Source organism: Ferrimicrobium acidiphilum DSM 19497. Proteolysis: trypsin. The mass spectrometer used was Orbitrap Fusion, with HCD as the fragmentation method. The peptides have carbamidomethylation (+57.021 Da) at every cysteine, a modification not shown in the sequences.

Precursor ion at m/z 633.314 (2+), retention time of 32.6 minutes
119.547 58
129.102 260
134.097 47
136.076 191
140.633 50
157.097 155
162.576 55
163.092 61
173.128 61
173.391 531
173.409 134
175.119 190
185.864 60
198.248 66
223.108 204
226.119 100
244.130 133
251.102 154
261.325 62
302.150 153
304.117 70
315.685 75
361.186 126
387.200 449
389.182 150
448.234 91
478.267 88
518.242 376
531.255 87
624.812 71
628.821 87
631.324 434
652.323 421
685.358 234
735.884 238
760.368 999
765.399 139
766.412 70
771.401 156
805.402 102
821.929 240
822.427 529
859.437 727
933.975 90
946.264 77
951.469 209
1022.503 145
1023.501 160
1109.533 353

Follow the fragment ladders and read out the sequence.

The precursor, m/z 633.314 with charge state 2+, has neutral mass 1264.613 Da.

y ions read from the C-terminal end; the starting point is water plus a proton (19.018):
y1 175.119: +156.101 = R
y3 387.200: +212.081 = possibly D + P
y4 518.242: +131.042 = M
y5 631.324: +113.082 = L/I
y6 760.368: +129.044 = E
y7 859.437: +99.069 = V
y8 1022.503: +163.066 = Y
y9 1109.533: +87.030 = S
Remainder from the last y ion to MH+: 156.09 = possibly R, or G + V

b ladder from the N-terminus, baseline proton = 1.007:
b ion 157.097: +156.090 = possibly R, or G + V
b ion 244.130: +87.033 = S

These singly charged ions give only part of the sequence: [156.090 Da]SYVELM[212.081 Da]R. Leu and Ile weigh the same, so both are written L.

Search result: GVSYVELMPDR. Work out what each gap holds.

GV weighs 156.090, for the gap of 156.090.
PD weighs 212.080, for the gap of 212.081.
Peptide mass: 1264.612 Da (calculated).

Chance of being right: 0.99
Marked peaks:
129.102 → a2
136.076 → Y immonium
157.097 → b2
175.119 → y1
223.108 → SY-CO internal
226.119 → b3-H2O
244.130 → b3
251.102 → SY internal
387.200 → y3
389.182 → b4-H2O
518.242 → y4
631.324 → y5
760.368 → y6
859.437 → y7
1022.503 → y8
1023.501 → y8 M+1
1109.533 → y9